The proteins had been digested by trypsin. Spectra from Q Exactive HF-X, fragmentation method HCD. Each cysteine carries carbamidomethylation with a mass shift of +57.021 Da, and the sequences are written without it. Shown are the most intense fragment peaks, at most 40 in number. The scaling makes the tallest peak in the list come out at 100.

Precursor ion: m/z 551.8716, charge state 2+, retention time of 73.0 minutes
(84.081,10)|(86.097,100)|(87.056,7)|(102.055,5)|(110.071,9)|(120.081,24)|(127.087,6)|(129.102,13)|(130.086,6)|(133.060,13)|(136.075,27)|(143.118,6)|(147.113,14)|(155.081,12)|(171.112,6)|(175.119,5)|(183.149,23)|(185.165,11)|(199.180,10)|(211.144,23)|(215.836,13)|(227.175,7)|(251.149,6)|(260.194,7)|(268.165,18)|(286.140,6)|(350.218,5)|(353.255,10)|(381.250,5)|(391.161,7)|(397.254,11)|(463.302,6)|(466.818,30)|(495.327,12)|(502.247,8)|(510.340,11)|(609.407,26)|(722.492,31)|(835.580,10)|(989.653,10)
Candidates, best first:
1) IGPLIVIHIK [0.99]
Modified residues: none
Calculated mass: 1101.7274 Da
Matched intensity: 78%
Observed mass: 1101.729 Da
Stretches of unproven order: none
Identified fragments:
86.097  imm L/I
722.492  y6
466.818  y8^2+
609.407  y5
183.149  int PL-CO
211.144  int PL
268.165  b3
147.113  y1
129.102  y1-H2O
495.327  y9^2+
155.081  int GP
510.340  y4
397.254  y3
84.081  imm K-NH3
353.255  a4
835.580  y7
989.653  y9
199.180  int LI-CO
110.071  imm H
227.175  int LI
260.194  y2
171.112  b2
130.086  y1-NH3
143.118  a2
251.149  int IH
127.087  int GP-CO
463.302  int IVIH
381.250  b4
350.218  int VIH